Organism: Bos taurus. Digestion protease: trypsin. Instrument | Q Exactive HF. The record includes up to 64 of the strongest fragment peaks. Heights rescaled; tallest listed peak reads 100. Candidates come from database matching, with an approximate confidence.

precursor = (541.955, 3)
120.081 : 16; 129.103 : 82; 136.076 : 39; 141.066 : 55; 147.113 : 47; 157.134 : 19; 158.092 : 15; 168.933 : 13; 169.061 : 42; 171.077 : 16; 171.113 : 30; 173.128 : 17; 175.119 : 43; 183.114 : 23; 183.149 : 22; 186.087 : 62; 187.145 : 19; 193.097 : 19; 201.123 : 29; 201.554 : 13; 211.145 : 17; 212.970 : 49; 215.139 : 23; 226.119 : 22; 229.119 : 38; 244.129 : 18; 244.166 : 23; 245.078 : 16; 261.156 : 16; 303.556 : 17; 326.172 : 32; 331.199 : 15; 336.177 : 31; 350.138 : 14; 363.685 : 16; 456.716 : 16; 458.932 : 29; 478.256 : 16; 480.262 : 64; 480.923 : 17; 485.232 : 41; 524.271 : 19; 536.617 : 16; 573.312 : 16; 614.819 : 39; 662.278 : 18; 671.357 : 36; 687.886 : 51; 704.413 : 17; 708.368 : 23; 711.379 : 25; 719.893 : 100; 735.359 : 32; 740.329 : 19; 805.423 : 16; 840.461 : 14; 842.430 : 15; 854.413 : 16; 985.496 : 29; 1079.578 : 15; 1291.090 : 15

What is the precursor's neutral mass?
Computed: 1622.843 Da. Method: (m/z − 1.00728) × 3.

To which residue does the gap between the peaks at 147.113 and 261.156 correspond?
A difference of 114.043 is observed; it matches asparagine (N), residue mass 114.043.

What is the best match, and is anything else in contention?
ANPIDKHIEVM(ox)VNK
Reliability: 99%
Other candidates: none

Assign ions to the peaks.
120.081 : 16 n/a; 129.103 : 82 y1-H2O; 136.076 : 39 n/a; 141.066 : 55 n/a; 147.113 : 47 y1; 157.134 : 19 n/a; 158.092 : 15 a2; 168.933 : 13 n/a; 169.061 : 42 b2-NH3; 171.077 : 16 n/a; 171.113 : 30 n/a; 173.128 : 17 n/a; 175.119 : 43 n/a; 183.114 : 23 n/a; 183.149 : 22 n/a; 186.087 : 62 b2; 187.145 : 19 n/a; 193.097 : 19 n/a; 201.123 : 29 n/a; 201.554 : 13 n/a; 211.145 : 17 n/a; 212.970 : 49 n/a; 215.139 : 23 n/a; 226.119 : 22 n/a; 229.119 : 38 n/a; 244.129 : 18 y2-NH3; 244.166 : 23 n/a; 245.078 : 16 n/a; 261.156 : 16 y2; 303.556 : 17 n/a; 326.172 : 32 internal PID; 331.199 : 15 n/a; 336.177 : 31 n/a; 350.138 : 14 n/a; 363.685 : 16 n/a; 456.716 : 16 n/a; 458.932 : 29 n/a; 478.256 : 16 n/a; 480.262 : 64 y12(3+); 480.923 : 17 n/a; 485.232 : 41 n/a; 524.271 : 19 n/a; 536.617 : 16 n/a; 573.312 : 16 n/a; 614.819 : 39 y10(2+); 662.278 : 18 n/a; 671.357 : 36 y11(2+); 687.886 : 51 y12-CH4SO(2+); 704.413 : 17 n/a; 708.368 : 23 n/a; 711.379 : 25 y12-NH3(2+); 719.893 : 100 y12(2+); 735.359 : 32 y6; 740.329 : 19 n/a; 805.423 : 16 n/a; 840.461 : 14 n/a; 842.430 : 15 n/a; 854.413 : 16 n/a; 985.496 : 29 y8; 1079.578 : 15 n/a; 1291.090 : 15 n/a